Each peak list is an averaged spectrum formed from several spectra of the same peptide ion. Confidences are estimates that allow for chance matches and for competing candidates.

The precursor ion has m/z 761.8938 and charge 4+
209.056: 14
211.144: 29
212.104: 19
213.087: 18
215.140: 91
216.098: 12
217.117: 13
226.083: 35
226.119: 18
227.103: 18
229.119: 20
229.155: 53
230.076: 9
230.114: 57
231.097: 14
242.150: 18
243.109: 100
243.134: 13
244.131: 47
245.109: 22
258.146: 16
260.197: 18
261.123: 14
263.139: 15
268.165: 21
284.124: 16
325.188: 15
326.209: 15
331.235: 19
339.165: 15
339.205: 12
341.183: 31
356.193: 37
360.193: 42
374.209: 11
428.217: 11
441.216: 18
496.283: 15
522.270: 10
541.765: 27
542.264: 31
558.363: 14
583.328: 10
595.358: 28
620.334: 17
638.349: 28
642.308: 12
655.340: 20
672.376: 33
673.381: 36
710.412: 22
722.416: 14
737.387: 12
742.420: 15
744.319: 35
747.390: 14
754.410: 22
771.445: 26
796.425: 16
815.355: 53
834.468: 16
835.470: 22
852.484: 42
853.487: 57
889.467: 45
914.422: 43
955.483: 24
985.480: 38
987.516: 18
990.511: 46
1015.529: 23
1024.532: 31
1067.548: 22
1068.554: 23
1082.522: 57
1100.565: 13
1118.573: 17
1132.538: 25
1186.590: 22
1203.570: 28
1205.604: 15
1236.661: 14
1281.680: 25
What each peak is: 260.197 y2 +IK, 331.235 y3 +A, 558.363 y5 +NL, 673.381 y6 +D, 889.467 y8 +ES, 990.511 y9 +T, 1118.573 y11 +GA, 1205.604 y12 +S, 1024.532 y19++, 243.109 b2 +NQ, 356.193 b3 +I, 542.264 b5 +AD, 655.340 b6 +L, 754.410 b7 +V, 796.425 b15++, 1186.590 b23++, 522.270 y10-H2O++, 1100.565 y11-H2O, 1015.529 y19-H2O++, 226.083 b2-NH3, 339.165 b3-NH3, 737.387 b7-NH3, 955.483 b18-NH3++, 212.104 int GAT-H2O, 216.098 int SGA, 230.114 int GAT, 284.124 int ADP, 428.217 int QIAD, 496.283 int PREI, 595.358 int PREIV, 742.420 int PREIVF
Candidate peptides:
1. NQIADLVGADPREIVFTSGATESDNLAIK (confident, 99%)
Mods: none
Calculated monoisotopic mass: 3043.5462 Da
Explained intensity: 37%
Bond coverage: 15 of 28
Protein: Cysteine desulfurase IscS (iscS, P0A6B7)
Protein's organism: Escherichia coli

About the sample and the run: The analysed material came from Escherichia coli. The peptide ions were fragmented by HCD.